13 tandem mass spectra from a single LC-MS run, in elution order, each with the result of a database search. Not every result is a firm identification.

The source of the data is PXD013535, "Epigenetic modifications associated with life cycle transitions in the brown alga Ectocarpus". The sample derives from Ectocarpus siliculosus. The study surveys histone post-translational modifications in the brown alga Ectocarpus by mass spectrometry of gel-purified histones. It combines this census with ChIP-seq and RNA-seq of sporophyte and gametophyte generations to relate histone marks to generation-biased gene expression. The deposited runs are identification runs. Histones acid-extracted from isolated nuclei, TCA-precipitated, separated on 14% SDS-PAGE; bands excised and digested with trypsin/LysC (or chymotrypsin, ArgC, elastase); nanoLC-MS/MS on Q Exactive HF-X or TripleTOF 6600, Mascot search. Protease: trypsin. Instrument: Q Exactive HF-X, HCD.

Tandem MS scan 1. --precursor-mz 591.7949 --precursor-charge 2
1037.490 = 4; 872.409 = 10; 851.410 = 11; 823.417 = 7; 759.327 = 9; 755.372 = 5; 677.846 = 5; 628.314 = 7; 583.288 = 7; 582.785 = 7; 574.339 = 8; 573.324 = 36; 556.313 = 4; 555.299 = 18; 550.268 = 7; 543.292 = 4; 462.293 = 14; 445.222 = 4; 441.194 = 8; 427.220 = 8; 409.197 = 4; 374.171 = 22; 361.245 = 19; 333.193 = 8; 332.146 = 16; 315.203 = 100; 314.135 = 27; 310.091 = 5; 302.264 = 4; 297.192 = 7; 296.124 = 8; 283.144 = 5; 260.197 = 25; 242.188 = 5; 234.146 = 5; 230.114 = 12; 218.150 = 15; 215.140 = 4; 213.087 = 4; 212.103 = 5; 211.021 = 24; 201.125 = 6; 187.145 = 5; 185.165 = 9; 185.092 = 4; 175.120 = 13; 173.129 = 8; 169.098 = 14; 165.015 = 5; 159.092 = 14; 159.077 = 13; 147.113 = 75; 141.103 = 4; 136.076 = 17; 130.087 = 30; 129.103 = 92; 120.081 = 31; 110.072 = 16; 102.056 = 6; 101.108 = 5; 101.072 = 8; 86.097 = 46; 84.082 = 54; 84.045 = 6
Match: KMNW(+31.99)ETTLK
Confidence in the match: tentative, 45%
Next best: KM(+31.99)NWETTLK - tentative, 40%; other - doubtful, 15%
What each peak is, assuming the first:
- imm(E-H2O), 84.045
- imm(K-NH3), 84.082
- imm(L/I), 86.097
- a1, 101.108
- imm(E), 102.056
- y1-H2O, 129.103
- y1-NH3, 130.087
- y1, 147.113
- imm(W), 159.092
- y2-H2O, 242.188
- y2, 260.197
- ETT-H2O internal, 314.135
- ETT internal, 332.146
- y3, 361.245
- y4, 462.293
- y5-H2O, 573.324
- p-H2O++, 582.785
- p-NH3++, 583.288

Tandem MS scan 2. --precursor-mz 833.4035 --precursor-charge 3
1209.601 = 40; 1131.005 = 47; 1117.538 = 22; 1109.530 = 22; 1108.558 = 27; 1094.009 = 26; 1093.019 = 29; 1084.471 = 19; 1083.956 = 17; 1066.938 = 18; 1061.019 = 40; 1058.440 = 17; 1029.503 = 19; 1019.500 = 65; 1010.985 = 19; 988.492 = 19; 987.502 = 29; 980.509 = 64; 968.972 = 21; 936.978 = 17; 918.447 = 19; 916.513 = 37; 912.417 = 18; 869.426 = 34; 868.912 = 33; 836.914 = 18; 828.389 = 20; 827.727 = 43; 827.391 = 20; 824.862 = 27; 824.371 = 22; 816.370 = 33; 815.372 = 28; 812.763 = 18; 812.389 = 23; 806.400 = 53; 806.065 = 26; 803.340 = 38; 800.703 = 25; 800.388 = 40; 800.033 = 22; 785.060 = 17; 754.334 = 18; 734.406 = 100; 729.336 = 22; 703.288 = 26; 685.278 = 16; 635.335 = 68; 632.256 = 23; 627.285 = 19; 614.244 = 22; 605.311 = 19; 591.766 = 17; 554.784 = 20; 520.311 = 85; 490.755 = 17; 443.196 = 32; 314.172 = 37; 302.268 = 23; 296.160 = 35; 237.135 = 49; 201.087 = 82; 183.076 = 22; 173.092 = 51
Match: EALMTTVHAM(+31.99)TATQM(+15.99)VVDGTSKK
Confidence in the match: doubtful, 30%
Next best: EALM(+31.99)TTVHAMTATQM(+15.99)VVDGTSKK - doubtful, 5%; other - leaning, 65%
What each peak is, assuming the first:
- a2, 173.092
- b2-H2O, 183.076
- b2, 201.087
- VH internal, 237.135
- b3-H2O, 296.160
- b3, 314.172
- y9++, 490.755
- y5, 520.311
- y10++, 554.784
- y11++, 605.311
- y6, 635.335
- y7, 734.406
- b15-H2O++, 824.371
- b15-NH3++, 824.862
- p-H2O+++, 827.391
- p-NH3+++, 827.727
- y9-CH4SO, 916.513
- y9, 980.509
- y20-CH4SO++, 1061.019
- y20++, 1093.019
- y10, 1108.558
- y11, 1209.601

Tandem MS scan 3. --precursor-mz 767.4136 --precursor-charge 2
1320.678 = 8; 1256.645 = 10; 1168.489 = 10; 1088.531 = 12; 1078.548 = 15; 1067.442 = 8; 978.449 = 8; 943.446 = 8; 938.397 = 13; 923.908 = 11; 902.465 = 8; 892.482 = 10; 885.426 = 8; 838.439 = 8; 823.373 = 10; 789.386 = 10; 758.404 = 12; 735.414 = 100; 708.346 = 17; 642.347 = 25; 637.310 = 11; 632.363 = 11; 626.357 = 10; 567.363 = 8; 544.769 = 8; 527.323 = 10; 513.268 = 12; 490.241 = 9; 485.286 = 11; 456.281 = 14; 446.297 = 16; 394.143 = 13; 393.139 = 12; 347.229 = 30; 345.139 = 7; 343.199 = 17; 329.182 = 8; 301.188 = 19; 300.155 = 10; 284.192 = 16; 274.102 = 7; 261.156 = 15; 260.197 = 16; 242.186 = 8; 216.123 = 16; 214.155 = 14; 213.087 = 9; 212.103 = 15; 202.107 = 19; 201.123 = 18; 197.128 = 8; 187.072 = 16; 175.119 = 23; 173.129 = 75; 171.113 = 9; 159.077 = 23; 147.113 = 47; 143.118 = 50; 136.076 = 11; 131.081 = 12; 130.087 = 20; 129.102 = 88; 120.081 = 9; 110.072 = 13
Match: AK(+14.02)ELADM(+15.99)IGEVSIK
Confidence in the match: fairly confident, 90%
Next best: none close
Mods: methylation on K2 and oxidation on M7; Chemical formula: C66H116N16O23S; Theoretical neutral mass: 1532.8120 Da; Explained intensity: 47%; Cleavages seen: 11 of 13
What each peak is:
- y1-H2O, 129.102
- y1-NH3, 130.087
- y1, 147.113
- b2-NH3, 197.128
- b2, 214.155
- y2-H2O, 242.186
- y2, 260.197
- LAD internal, 300.155
- b3, 343.199
- y3, 347.229
- y4, 446.297
- b4, 456.281
- b5, 527.323
- b10++, 544.769
- y6, 632.363
- b6, 642.347
- p-CH4SO++, 735.414
- p-H2O++, 758.404
- b7, 789.386
- y8, 892.482
- b8, 902.465
- y10, 1078.548
- b10, 1088.531
- y12, 1320.678

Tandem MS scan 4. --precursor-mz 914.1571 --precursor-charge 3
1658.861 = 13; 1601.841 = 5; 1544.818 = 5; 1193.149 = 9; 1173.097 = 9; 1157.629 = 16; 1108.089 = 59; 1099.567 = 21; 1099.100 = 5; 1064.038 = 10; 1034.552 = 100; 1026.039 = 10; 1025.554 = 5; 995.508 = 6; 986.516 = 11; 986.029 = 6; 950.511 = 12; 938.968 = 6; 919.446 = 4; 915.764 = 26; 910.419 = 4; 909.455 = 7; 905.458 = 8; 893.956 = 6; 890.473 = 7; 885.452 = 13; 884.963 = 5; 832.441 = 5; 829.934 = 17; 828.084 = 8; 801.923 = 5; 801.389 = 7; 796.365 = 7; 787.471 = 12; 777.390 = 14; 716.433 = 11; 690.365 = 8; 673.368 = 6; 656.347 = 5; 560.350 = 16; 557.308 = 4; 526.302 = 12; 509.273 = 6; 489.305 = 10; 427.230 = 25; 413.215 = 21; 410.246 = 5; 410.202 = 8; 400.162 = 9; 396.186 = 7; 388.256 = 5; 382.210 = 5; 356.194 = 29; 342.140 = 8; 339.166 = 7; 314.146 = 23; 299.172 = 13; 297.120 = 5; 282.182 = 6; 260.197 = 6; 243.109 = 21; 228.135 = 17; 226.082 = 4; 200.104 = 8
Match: INQAVFPALQGGPHEH(+15.99)QIAGVATQLK
Confidence in the match: doubtful, 30%
Next best: INQAVFPALQGGPH(+15.99)EHQIAGVATQLK - doubtful, 30%; INQAVFPALQGGP(+15.99)HEHQIAGVATQLK - doubtful, 15%; other - doubtful, 25%
What each peak is, assuming the first:
- QA internal, 200.104
- b2, 228.135
- NQ internal, 243.109
- y2, 260.197
- PAL internal, 282.182
- QAV internal, 299.172
- NQA internal, 314.146
- b3-NH3, 339.166
- b3, 356.194
- y3, 388.256
- b4-NH3, 410.202
- NQAV internal, 413.215
- b4, 427.230
- y4, 489.305
- b5-NH3, 509.273
- b5, 526.302
- b6-NH3, 656.347
- b6, 673.368
- y7, 716.433
- y8, 787.471
- y16++, 829.934
- y17-H2O++, 884.963
- y17-NH3++, 885.452
- y17++, 893.956
- y18++, 950.511
- y19++, 986.029
- y20-H2O++, 1025.554
- y20-NH3++, 1026.039
- y20++, 1034.552
- y21-NH3++, 1099.567
- y21++, 1108.089
- y22++, 1157.629
- y23++, 1193.149
- y14, 1544.818
- y15, 1601.841
- y16, 1658.861

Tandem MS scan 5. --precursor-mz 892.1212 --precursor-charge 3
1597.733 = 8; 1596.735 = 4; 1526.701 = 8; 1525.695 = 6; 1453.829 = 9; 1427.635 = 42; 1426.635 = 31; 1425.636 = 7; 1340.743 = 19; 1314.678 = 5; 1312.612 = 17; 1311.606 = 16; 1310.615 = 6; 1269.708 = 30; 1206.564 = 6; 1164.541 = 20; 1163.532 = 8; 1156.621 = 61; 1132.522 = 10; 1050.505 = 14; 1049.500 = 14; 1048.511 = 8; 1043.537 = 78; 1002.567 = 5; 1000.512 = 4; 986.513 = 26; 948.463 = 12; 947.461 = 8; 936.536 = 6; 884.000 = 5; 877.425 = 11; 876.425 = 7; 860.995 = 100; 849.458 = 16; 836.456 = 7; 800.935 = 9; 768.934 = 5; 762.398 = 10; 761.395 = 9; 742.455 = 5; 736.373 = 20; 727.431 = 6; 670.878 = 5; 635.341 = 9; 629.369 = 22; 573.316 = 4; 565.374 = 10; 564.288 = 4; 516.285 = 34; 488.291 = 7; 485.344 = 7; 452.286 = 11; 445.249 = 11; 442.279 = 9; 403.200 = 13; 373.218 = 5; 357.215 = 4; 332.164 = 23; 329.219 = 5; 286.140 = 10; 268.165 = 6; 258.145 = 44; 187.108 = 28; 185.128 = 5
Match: FSQELADGANAGLNNAVGW(+31.99)LEPIKK
Confidence in the match: doubtful, 30%
Next best: other - leaning, 70%
What each peak is:
- y4, 485.344
- y11-NH3++, 635.341
- y8, 1002.567
- y11-NH3, 1269.708

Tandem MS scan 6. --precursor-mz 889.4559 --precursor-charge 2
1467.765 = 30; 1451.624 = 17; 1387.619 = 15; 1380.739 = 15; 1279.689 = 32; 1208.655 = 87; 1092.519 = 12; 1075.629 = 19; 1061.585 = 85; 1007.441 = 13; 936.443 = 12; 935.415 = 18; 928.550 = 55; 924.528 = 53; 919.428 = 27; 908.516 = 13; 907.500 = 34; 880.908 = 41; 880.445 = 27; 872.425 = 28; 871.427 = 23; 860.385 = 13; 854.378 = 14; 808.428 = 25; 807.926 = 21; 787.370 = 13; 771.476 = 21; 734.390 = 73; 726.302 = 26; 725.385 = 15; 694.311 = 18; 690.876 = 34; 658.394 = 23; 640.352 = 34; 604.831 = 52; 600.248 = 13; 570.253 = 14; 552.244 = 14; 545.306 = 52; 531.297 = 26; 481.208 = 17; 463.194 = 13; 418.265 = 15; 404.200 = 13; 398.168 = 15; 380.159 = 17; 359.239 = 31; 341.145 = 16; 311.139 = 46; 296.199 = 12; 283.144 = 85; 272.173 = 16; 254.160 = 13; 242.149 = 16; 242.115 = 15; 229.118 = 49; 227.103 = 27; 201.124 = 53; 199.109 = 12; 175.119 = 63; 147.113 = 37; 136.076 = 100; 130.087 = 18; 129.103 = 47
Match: YFSTAFHH(+15.99)ILGEAIR
Confidence in the match: leaning, 75%
Next best: other - doubtful, 25%
What each peak is:
- imm(Y), 136.076
- y1, 175.119
- a2, 283.144
- b2, 311.139
- y3, 359.239
- b3-H2O, 380.159
- b3, 398.168
- b4-H2O, 481.208
- y9++, 531.297
- y5, 545.306
- b5-H2O, 552.244
- b5, 570.253
- y10++, 604.831
- y11++, 640.352
- y6, 658.394
- y12++, 690.876
- y13-H2O++, 725.385
- y13++, 734.390
- y7, 771.476
- y14++, 807.926
- y14++ M+1, 808.428
- b7, 854.378
- p-H2O++, 880.445
- y8-NH3, 907.500
- y8, 924.528
- b8, 1007.441
- y9, 1061.585
- y10, 1208.655
- y11, 1279.689
- y12, 1380.739
- y13, 1467.765

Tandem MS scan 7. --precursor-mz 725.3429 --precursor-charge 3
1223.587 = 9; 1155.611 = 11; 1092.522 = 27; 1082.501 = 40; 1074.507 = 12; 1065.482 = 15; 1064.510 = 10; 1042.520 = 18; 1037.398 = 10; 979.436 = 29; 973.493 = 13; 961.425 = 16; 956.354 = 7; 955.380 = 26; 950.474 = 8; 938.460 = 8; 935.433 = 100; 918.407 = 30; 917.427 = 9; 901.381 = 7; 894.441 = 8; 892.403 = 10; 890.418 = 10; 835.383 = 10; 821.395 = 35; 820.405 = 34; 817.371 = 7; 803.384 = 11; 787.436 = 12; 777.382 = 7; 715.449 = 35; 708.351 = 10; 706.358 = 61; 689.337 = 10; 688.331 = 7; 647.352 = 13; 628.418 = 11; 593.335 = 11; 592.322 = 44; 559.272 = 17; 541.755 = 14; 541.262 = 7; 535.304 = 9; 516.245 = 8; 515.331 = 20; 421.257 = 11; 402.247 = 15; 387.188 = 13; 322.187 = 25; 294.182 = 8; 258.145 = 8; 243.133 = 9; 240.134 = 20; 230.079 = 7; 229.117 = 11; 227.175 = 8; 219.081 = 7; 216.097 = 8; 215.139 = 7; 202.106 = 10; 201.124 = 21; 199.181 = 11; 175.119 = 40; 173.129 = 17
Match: GSIEFKDDSLFNN(+0.98)NGNVFR
Confidence in the match: tentative, 55%
Next best: GSIEFKDDSLFN(+0.98)NNGNVFR - tentative, 40%
What each peak is, assuming the first:
- SI-CO internal, 173.129
- y1, 175.119
- SI internal, 201.124
- IE-CO internal, 215.139
- NN(+0.98) internal, 230.079
- b3-H2O, 240.134
- IE internal, 243.133
- b3, 258.145
- y2, 322.187
- b4, 387.188
- y3, 421.257
- b5-H2O, 516.245
- y4, 535.304
- y9++, 541.755
- y5, 592.322
- y6-NH3, 689.337
- y6, 706.358
- b7, 777.382
- y7, 821.395
- b8, 892.403
- y8-NH3, 918.407
- y8, 935.433
- b9-H2O, 961.425
- b9, 979.436
- y9-NH3, 1065.482
- b10-H2O, 1074.507
- y9, 1082.501
- b10, 1092.522

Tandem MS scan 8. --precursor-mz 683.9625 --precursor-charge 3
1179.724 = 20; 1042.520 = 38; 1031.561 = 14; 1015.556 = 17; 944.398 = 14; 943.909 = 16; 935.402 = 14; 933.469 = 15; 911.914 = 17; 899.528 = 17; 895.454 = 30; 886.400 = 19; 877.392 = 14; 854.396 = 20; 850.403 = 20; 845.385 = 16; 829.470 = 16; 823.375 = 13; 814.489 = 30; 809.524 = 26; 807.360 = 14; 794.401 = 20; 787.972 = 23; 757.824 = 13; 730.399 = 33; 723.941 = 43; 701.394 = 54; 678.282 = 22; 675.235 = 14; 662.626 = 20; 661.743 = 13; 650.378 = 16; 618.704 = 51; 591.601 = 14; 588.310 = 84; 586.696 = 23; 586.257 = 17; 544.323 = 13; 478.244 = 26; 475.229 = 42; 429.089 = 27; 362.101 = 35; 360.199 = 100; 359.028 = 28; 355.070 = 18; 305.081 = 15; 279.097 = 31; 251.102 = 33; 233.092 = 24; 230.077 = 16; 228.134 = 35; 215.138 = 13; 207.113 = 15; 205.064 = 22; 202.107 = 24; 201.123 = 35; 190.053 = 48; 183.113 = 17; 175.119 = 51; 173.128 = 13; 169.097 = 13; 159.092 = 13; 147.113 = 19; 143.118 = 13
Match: YDGTVEVDGM(+15.99)DLILDGQR, carrying a calcium ion in place of two protons (+37.947 Da) at an undetermined site
Confidence in the match: fairly confident, 90%
Next best: none close
What each peak is:
- y1, 175.119
- a2, 251.102
- b2, 279.097
- y3, 360.199
- y4, 475.229
- y5, 588.310
- p-CH4SO+++, 662.626
- p-NH3+++, 678.282
- y6, 701.394
- y13++, 757.824
- y14++, 807.360
- y16-CH4SO++, 854.396
- y16-H2O++, 877.392
- y16++, 886.400
- y17-CH4SO++, 911.914
- y17-NH3++, 935.402
- y17++, 943.909

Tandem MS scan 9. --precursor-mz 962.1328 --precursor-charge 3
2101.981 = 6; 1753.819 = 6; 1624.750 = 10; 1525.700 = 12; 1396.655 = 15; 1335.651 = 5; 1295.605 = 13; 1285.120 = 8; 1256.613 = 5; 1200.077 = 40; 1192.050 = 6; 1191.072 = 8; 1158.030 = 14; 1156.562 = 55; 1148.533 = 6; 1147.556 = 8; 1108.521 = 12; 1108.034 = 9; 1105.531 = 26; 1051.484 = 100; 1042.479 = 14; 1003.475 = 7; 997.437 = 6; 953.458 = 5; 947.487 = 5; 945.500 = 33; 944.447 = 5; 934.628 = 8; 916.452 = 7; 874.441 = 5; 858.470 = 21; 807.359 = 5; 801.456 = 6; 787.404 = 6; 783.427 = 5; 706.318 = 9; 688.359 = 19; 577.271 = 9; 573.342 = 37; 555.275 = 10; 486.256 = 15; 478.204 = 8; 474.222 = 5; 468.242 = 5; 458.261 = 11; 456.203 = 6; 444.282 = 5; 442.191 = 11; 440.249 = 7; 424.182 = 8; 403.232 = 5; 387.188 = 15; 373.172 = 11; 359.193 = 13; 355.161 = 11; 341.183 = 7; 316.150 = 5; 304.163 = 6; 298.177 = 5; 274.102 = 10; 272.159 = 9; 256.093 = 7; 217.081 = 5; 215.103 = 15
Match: VDTGLSPLPGGHEVETW(+3.99)C(+57.02)SGLDGLVER
Confidence in the match: fairly confident, 90%
Next best: none close
Mods: oxidation to kynurenine on W17 and carbamidomethylation on C18; Chemical formula: C123H194N34O44S; Theoretical neutral mass: 2883.3709 Da; Explained intensity: 81%; Cleavages seen: 20 of 26
What each peak is:
- b2, 215.103
- DT internal, 217.081
- DTG-H2O internal, 256.093
- TGL internal, 272.159
- DTG internal, 274.102
- LSP internal, 298.177
- y2, 304.163
- b3, 316.150
- b4-H2O, 355.161
- TGLS internal, 359.193
- b4, 373.172
- DTGL internal, 387.188
- y3, 403.232
- a5, 458.261
- b5-H2O, 468.242
- PGGHE internal, 478.204
- b5, 486.256
- b6-H2O, 555.275
- y5, 573.342
- PGGHEV internal, 577.271
- y6, 688.359
- b8, 783.427
- y7, 801.456
- y8, 858.470
- y9, 945.500
- b20++, 1042.479
- y19++, 1051.484
- y10, 1105.531
- y20++, 1108.034
- y21-H2O++, 1147.556
- y21++, 1156.562
- y22-H2O++, 1191.072
- y22++, 1200.077
- y23++, 1256.613
- y24++, 1285.120
- y11, 1295.605
- y25++, 1335.651
- y12, 1396.655
- y13, 1525.700
- y14, 1624.750
- y15, 1753.819
- y19, 2101.981

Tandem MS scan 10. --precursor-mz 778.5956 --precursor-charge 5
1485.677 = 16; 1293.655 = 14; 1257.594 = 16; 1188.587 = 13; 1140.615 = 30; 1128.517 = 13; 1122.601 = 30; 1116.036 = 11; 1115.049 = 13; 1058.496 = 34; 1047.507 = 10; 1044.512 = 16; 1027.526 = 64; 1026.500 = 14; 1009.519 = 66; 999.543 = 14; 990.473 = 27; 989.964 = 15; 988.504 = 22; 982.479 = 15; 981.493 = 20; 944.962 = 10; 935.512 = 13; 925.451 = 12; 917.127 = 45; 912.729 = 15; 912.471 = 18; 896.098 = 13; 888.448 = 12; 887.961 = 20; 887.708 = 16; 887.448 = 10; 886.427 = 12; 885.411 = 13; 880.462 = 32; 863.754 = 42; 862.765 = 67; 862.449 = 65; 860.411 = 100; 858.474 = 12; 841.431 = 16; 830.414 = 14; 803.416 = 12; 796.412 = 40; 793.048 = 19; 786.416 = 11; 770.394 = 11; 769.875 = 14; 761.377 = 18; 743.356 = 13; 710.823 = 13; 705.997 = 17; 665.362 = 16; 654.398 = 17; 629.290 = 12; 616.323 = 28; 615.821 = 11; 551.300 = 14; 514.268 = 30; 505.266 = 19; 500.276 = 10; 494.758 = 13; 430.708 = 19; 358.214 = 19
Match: ENVVRPANFIYPLFIHEEDFEVEIKPM(+15.99)PGC(+57.02)LR(+14.02)
Confidence in the match: leaning, 80%
Next best: other - doubtful, 20%
What each peak is:
- PLF internal, 358.214
- y7++, 430.708
- y8++, 494.758
- b9-H2O++, 505.266
- b9++, 514.268
- y9++, 551.300
- y10++, 615.821
- y5, 616.323
- y11++, 665.362
- y17+++, 705.997
- y7-CH4SO, 796.412
- y13++, 803.416
- y20+++, 830.414
- y7, 860.411
- b8-H2O, 862.449
- y21+++, 862.765
- b8, 880.462
- y22+++, 917.127
- y15++, 925.451
- y8, 988.504
- y16++, 989.964
- y16++ M+1, 990.473
- a9, 999.543
- b9-H2O, 1009.519
- y17-CH4SO++, 1026.500
- b9, 1027.526
- y17++, 1058.496
- y18++, 1115.049
- b10-H2O, 1122.601
- b10, 1140.615
- y19++, 1188.587
- y21++, 1293.655

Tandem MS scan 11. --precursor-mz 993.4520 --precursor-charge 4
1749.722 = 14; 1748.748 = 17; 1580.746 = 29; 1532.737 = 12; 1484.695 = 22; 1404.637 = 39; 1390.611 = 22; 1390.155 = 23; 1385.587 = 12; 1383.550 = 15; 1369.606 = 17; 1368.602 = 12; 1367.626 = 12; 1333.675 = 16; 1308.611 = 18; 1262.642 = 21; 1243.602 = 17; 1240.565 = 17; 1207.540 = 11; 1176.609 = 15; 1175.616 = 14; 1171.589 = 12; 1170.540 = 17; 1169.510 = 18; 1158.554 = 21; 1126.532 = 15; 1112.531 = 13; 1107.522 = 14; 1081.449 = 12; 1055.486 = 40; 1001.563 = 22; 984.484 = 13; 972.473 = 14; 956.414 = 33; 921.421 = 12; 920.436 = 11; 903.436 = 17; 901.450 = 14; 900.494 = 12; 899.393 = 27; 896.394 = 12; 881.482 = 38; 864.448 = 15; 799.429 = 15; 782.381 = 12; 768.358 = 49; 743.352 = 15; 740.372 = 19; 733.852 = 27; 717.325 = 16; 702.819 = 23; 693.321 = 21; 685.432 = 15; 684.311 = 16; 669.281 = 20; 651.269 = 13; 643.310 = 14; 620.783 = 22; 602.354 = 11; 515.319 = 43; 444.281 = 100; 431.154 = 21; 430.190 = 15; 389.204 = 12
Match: DDSHTIVMGVNAETYDPSMDLVSC(+57.02)ASC(+71.04)TTNGLAPTVK
Confidence in the match: tentative, 40%
Next best: other - tentative, 60%
What each peak is:
- y4, 444.281
- y5, 515.319
- b12++, 620.783
- PSMDLV internal, 643.310
- b6-H2O, 651.269
- b6, 669.281
- y7, 685.432
- b7, 768.358
- b8, 899.393
- b9, 956.414
- y10, 1001.563
- b10, 1055.486
- b20-NH3++, 1081.449
- b11, 1169.510
- y11, 1175.616
- b12, 1240.565
- y12, 1262.642
- y13, 1333.675
- b13, 1369.606
- y15, 1580.746
- b16, 1748.748

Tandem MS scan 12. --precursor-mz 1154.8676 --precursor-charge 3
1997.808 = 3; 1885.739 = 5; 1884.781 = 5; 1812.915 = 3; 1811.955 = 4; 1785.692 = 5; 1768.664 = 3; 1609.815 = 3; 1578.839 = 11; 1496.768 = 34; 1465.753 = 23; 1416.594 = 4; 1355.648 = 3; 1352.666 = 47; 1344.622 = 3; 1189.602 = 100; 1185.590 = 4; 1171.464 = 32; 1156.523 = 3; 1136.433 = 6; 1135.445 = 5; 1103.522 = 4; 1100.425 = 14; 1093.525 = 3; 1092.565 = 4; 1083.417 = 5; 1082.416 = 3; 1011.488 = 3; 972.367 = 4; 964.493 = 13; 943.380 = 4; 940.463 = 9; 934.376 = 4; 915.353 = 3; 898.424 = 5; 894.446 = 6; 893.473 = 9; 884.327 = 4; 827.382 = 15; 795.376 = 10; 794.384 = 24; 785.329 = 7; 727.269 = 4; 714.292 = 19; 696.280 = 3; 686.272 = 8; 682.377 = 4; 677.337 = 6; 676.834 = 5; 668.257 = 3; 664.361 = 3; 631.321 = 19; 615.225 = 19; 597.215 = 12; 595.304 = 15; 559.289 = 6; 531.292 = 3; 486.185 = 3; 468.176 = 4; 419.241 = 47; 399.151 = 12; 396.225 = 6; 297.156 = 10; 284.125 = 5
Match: W(+3.99)NYDGSSTGQAPGEDSEVIIYPQAVYPDPFR
Confidence in the match: leaning, 80%
Next best: other - doubtful, 20%
What each peak is:
- PGE internal, 284.125
- QAP internal, 297.156
- PQAV internal, 396.225
- PGED internal, 399.151
- y3, 419.241
- PGEDS internal, 486.185
- PQAVY internal, 559.289
- y10++, 595.304
- PGEDSE internal, 615.225
- y5, 631.321
- y11++, 676.834
- y11++ M+1, 677.337
- b6, 727.269
- y6, 794.384
- b8, 915.353
- y8, 964.493
- b9, 972.367
- b10-H2O, 1082.416
- b10-NH3, 1083.417
- y9, 1092.565
- b10, 1100.425
- b11, 1171.464
- y10, 1189.602
- y11, 1352.666
- y12, 1465.753
- y13, 1578.839
- b17-NH3, 1768.664
- b17, 1785.692
- b18, 1884.781
- b19, 1997.808

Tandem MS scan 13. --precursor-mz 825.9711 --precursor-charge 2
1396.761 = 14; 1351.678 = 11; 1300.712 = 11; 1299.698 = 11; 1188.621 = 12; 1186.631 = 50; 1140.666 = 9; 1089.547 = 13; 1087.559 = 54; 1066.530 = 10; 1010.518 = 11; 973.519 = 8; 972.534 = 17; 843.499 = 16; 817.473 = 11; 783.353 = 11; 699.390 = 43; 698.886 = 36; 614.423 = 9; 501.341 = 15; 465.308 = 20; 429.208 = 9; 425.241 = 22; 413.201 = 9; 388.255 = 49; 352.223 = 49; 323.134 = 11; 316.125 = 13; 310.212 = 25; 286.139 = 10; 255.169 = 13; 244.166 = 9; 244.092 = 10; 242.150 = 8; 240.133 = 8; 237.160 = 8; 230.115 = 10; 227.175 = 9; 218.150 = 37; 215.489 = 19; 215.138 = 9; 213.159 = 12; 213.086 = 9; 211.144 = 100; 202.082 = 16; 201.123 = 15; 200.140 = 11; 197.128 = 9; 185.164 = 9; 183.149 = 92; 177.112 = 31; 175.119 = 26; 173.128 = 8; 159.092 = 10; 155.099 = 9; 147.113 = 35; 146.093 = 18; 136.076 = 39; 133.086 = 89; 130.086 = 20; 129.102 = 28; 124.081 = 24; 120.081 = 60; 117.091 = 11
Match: (+27.99)-LLPLVDENDLIGLAK
Confidence in the match: fairly confident, 85%
Next best: other - doubtful, 15%
Mods: formylation on the N-terminus; Chemical formula: C75H127N17O24; Theoretical neutral mass: 1649.9240 Da; Explained intensity: 43%; Cleavages seen: 11 of 14
What each peak is:
- y1-H2O, 129.102
- y1-NH3, 130.086
- y1, 147.113
- y2-H2O, 200.140
- y2-NH3, 201.123
- y2, 218.150
- a2, 227.175
- b2-H2O, 237.160
- GLA internal, 242.150
- b2, 255.169
- PLV internal, 310.212
- b3, 352.223
- y4, 388.255
- PLVD internal, 425.241
- b4, 465.308
- y5, 501.341
- y6, 614.423
- y13++, 698.886
- y13++ M+1, 699.390
- y8, 843.499
- y9, 972.534
- y10, 1087.559
- y11, 1186.631
- y13, 1396.761